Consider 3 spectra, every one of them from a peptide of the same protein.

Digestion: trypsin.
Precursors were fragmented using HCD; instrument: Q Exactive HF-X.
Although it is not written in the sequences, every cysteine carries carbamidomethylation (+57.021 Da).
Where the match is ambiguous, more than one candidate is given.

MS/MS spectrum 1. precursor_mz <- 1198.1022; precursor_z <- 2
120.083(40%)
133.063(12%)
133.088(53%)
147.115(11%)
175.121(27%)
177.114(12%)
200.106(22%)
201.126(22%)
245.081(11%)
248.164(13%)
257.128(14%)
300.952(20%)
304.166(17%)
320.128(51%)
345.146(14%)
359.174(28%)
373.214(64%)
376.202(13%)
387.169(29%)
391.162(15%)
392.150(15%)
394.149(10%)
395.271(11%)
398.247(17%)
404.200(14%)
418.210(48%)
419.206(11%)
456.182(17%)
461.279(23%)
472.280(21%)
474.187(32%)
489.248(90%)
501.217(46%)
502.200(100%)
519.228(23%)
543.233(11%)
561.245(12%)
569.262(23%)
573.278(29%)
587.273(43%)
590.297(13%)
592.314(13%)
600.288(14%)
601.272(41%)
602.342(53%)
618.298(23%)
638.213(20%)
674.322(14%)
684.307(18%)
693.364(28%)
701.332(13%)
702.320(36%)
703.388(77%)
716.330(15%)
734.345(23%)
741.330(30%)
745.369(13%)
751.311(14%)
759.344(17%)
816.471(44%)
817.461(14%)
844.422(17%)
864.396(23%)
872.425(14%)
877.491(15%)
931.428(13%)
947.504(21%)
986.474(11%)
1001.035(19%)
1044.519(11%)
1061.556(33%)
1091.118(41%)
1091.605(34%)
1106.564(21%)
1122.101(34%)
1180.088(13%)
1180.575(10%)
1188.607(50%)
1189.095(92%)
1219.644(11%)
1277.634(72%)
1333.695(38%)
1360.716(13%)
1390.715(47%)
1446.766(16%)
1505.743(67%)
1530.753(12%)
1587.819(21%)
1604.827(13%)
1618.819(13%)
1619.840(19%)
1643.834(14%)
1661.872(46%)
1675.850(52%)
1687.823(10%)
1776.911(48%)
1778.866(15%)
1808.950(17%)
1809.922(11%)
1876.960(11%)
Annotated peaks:
147.115,y1
248.164,y2
461.279,y4
592.314,y5
693.364,y6
877.491,y8
1106.564,y10
1219.644,y11
1333.695,y12
1446.766,y13
1604.827,y15
1661.872,y16
1808.950,y17
1061.556,y20++
345.146,b4
474.187,b5
587.273,b6
734.345,b7
1587.819,y15-NH3
1643.834,y16-H2O
456.182,b5-H2O
569.262,b6-H2O
716.330,b7-H2O
931.428,b10-H2O
1044.519,b11-H2O
1189.095,precursor-H2O++
120.083,F immonium
Assignment: DTGAELFGGTINLNDALTMNVTK
Assignment confidence: 90%
Another precursor seems to contribute: QAGFDVTGLDLSENMLTLANER, charge 2, m/z 1197.58; its peaks: y1 175.121, b2 200.106, b3 257.128, y2 304.166, b4 404.200, y3 418.210, y4 489.248, b5 519.228, b6 618.298, y7 816.471, y8 947.504, y11 1277.634, y12 1390.715, y13 1505.743, y14 1618.819, y15 1675.850, y16 1776.911

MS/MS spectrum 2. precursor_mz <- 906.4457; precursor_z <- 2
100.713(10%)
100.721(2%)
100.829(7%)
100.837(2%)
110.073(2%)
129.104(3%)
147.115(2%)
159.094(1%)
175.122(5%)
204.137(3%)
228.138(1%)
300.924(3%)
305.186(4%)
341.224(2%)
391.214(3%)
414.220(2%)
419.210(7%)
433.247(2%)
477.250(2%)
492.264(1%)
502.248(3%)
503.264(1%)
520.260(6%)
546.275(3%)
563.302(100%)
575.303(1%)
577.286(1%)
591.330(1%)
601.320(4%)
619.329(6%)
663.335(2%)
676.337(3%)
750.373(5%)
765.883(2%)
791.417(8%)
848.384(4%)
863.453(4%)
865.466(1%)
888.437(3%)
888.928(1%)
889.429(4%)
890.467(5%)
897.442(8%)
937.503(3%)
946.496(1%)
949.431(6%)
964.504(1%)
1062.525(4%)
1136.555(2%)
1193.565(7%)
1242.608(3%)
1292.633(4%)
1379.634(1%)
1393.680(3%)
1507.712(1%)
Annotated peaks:
147.115,y1
204.137,y2
305.186,y3
433.247,y4
676.337,y6
848.384,y8
949.431,y9
1062.525,y10
1193.565,y11
1292.633,y12
1393.680,y13
765.883,y14++
419.210,b4
520.260,b5
619.329,b6
750.373,b7
863.453,b8
964.504,b9
1136.555,b11
1379.634,b13
1507.712,b14
129.104,y1-H2O
502.248,b5-H2O
601.320,b6-H2O
946.496,b9-H2O
391.214,a4
492.264,a5
591.330,a6
897.442,precursor-H2O++
110.073,H immonium
Assignment: [Gln->pyro-Glu]-QGIHTVMLTGDNEQTGK
Assignment confidence: 99%

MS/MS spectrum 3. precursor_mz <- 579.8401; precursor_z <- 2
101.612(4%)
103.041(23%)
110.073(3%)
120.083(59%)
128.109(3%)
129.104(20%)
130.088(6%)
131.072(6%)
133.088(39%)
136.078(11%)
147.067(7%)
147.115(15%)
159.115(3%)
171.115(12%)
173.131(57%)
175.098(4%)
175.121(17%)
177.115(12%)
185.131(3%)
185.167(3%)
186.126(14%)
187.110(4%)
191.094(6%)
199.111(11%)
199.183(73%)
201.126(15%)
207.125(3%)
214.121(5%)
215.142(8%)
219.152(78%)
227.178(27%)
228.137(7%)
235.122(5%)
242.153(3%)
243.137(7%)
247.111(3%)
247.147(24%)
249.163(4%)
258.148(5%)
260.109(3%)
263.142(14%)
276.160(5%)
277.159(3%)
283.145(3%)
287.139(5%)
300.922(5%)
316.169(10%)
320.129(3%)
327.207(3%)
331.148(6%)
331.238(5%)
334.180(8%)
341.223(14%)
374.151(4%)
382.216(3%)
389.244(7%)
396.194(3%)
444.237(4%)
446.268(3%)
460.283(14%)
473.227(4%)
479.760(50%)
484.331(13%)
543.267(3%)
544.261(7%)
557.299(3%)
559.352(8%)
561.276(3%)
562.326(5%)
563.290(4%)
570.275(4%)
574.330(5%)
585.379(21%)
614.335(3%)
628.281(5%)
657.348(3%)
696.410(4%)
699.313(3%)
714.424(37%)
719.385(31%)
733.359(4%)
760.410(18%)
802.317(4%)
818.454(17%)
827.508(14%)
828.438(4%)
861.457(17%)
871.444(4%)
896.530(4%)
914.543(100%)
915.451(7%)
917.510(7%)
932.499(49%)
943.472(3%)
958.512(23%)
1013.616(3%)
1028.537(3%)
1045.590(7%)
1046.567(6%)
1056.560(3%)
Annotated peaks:
147.115,y1
276.160,y2
389.244,y3
460.283,y4
559.352,y5
719.385,y6
818.454,y7
932.499,y8
1045.590,y9
227.178,b2
341.223,b3
129.104,y1-H2O
130.088,y1-NH3
258.148,y2-H2O
199.183,a2
327.207,internal LNV
331.148,internal CVA
473.227,internal NVCV
Assignment: LLNVCVALEK
Assignment confidence: 99%

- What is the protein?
  Cadmium-translocating P-type ATPase (cadA, A0A7Z8G4N3, Carnobacterium divergens).

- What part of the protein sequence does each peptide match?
  DTGAELFGGTINLNDALTMNVTK (181-203), LLNVCVALEK (346-355), QGIHTVMLTGDNEQTGK (464-480).

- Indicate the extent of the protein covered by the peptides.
  The peptides cover 50 of the 625 residues, i.e. 8%.